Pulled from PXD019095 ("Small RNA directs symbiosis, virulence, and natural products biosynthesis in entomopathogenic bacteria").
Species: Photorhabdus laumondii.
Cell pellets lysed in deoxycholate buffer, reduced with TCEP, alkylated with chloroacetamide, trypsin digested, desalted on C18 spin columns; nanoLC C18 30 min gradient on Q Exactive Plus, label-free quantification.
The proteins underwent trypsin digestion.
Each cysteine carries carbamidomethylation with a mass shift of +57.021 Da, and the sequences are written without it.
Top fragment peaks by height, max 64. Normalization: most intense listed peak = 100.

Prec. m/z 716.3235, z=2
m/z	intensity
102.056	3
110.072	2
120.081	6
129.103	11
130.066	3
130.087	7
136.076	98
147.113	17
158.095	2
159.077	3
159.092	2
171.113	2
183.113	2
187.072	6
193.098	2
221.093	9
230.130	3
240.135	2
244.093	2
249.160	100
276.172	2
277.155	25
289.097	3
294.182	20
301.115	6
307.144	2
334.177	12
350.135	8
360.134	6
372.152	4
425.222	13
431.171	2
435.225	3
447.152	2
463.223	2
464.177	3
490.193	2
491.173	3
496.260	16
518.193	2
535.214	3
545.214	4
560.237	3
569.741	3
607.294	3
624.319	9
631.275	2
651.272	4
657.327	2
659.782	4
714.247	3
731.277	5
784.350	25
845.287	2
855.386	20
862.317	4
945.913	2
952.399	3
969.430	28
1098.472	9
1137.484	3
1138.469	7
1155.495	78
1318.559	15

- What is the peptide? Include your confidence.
  IYGENACQAMFK - very high

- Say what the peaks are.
  102.056  immonium E
120.081  immonium F
129.103  y1-H2O
130.087  y1-NH3
136.076  immonium Y
147.113  y1
159.077  internal GE-CO
187.072  internal GE
193.098  internal YG-CO
221.093  internal YG
244.093  internal EN
249.160  a2
276.172  y2-H2O
277.155  b2
289.097  internal CQ
294.182  y2
301.115  internal GEN
334.177  b3
350.135  internal YGE
360.134  internal ACQ
372.152  internal GENA
425.222  y3
431.171  internal ACQA
435.225  a4
463.223  b4
464.177  internal YGEN
491.173  internal CQAM
496.260  y4
560.237  b5-NH3
569.741  y10-NH3²⁺
607.294  y5-NH3
624.319  y5
631.275  b6-NH3
651.272  y11-NH3²⁺
659.782  y11²⁺
784.350  y6
855.386  y7
952.399  y8-NH3
969.430  y8
1098.472  y9
1137.484  y10-H2O
1138.469  b10
1155.495  y10
1318.559  y11

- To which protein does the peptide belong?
  tRNA/rRNA methyltransferase (GPY51_11705, A0A6L9JNP8), residues 102 to 113.

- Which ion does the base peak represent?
  Ion: a2. m/z: 249.160. Corresponds to the first 2 residues (IY), charge 1+, minus CO.

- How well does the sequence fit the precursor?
  Expected m/z 716.3234; deviation +0.1 ppm.